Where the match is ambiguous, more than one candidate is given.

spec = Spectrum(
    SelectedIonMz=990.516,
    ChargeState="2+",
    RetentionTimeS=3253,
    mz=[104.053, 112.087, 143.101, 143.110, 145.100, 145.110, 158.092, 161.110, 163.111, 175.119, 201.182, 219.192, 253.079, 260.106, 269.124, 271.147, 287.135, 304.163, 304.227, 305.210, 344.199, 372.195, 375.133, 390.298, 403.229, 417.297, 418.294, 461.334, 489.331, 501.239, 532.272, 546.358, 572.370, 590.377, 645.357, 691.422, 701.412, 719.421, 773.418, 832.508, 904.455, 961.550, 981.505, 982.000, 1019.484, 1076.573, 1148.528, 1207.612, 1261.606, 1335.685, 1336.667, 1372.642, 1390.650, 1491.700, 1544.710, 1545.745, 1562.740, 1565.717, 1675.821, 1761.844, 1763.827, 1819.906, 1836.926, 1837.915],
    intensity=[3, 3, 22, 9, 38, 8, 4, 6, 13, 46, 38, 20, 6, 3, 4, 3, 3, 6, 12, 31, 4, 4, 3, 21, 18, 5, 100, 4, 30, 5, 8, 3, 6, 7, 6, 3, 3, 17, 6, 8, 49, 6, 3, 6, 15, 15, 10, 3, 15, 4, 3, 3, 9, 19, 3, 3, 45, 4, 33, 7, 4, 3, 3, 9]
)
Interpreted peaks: y1 +R at 175.119 | y2 +E at 304.163 | y3 +V at 403.229 | y4 +E at 532.272 | y5 +I at 645.357 | y6 +Q at 773.418 | y7 +M at 904.455 | y8 +D at 1019.484 | y9 +E at 1148.528 | y10 +L at 1261.606 | y11 +E at 1390.650 | y12 +T at 1491.700 | y13 +A at 1562.740 | b1 +(itraq8)-I at 418.294 | b2 +A at 489.331 | b3 +T at 590.377 | b4 +E at 719.421 | b5 +L at 832.508 | b6 +E at 961.550 | b7 +D at 1076.573 | b8 +M at 1207.612 | b9 +Q at 1335.685 | y1-17 at 158.092 | y2-17 at 287.135 | y8-18^2 at 501.239 | y11-18 at 1372.642 | y13-18 at 1544.710 | b3-18 at 572.370 | b4-18 at 701.412 | a1 at 390.298 | a2 at 461.334 | parent-18^2 at 981.505 | parent-17^2 at 982.000 | internal MQ at 260.106 | internal DMQ at 375.133 | Imm-M at 104.053 | Imm-R-17 at 112.087 | cleaved tag at 305.210
Shortlist:
1) (itraq8)-IATELEDMQIEVER, 99%
Protein's organism: Penaeus vannamei
Measured neutral mass: 1979.017 Da
Stretches of unproven order: none

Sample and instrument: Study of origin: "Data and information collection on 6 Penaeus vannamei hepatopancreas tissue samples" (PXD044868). The origin of the sample is Penaeus vannamei. Conditions of this sample: material: hepatopancreas; treatment: white spot syndrome virus infection; time: 12 h post infection. Protease used: trypsin. MS instrument: Q Exactive HF.